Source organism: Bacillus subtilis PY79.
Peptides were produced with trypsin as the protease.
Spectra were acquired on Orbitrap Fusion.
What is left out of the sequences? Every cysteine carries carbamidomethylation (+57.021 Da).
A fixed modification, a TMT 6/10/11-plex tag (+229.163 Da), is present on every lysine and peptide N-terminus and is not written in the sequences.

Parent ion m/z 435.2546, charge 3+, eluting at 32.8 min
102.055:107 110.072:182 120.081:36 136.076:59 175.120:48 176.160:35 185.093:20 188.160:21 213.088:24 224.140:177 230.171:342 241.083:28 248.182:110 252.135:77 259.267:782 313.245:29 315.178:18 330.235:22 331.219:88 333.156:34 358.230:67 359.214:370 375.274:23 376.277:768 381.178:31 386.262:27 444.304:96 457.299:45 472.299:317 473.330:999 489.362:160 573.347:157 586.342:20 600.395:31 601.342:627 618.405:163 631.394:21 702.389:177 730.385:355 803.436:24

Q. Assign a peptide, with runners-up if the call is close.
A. ELEETPK 0.98

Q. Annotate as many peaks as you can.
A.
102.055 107 immonium E
110.072 182 unassigned
120.081 36 unassigned
136.076 59 unassigned
175.120 48 unassigned
176.160 35 unassigned
185.093 20 unassigned
188.160 21 unassigned
213.088 24 unassigned
224.140 177 unassigned
230.171 342 cleaved tag
241.083 28 unassigned
248.182 110 unassigned
252.135 77 unassigned
259.267 782 unassigned
313.245 29 unassigned
315.178 18 unassigned
330.235 22 unassigned
331.219 88 a1
333.156 34 unassigned
358.230 67 unassigned
359.214 370 b1
375.274 23 unassigned
376.277 768 y1
381.178 31 unassigned
386.262 27 unassigned
444.304 96 a2
457.299 45 unassigned
472.299 317 b2
473.330 999 y2
489.362 160 unassigned
573.347 157 a3
586.342 20 unassigned
600.395 31 unassigned
601.342 627 b3
618.405 163 unassigned
631.394 21 unassigned
702.389 177 a4
730.385 355 b4
803.436 24 unassigned

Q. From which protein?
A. Small ribosomal subunit protein bS1 homolog (ypfD, P38494), residues 343 to 349.

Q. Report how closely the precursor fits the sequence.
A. The mass error is -1.3 ppm, as the calculated m/z is 435.2552.

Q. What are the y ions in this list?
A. y1 and y2.